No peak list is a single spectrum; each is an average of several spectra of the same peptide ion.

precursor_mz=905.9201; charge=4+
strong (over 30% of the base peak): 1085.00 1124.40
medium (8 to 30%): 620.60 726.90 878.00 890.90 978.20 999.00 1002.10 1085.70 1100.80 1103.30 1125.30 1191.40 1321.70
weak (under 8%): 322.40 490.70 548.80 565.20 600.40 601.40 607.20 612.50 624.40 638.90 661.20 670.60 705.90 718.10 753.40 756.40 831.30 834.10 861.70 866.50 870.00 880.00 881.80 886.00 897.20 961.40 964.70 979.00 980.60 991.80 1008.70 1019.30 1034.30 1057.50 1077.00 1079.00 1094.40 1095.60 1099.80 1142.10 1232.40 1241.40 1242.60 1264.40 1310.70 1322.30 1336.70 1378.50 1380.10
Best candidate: LHAYDEHLNM[Oxidation]VLGDAEEIVTIFDDEETDKDK (very strong)
Formula: C156H238N38O59S
Intensity explained: 50%
Protein match: LSM complex subunit lsm3 (lsm3, Q9Y7M4)
Location: 36-66
Organism: Schizosaccharomyces pombe
Residues the ladder does not order: L1-H2, Y4-D5, E6-M10, V11-L12, G13-D14, A15-I21, D23-K31
Peak labels: b5 600.40; b10(2+) 620.60; b12(2+) 726.90; y17(2+) 999.00; y19(2+) 1085.00; y9 1094.40; y9 isotope 1095.60; y28(3+) 1100.80; y29(3+) 1124.40; y21(2+) 1191.40; y10 1241.40; y10 isotope 1242.60; y23(2+) or b23(2+) 1321.70; y11-H2O 1336.70

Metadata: Sampled organism(s): Schizosaccharomyces pombe. Fragmentation by CID. Fragment m/z values are accurate only to about 0.5.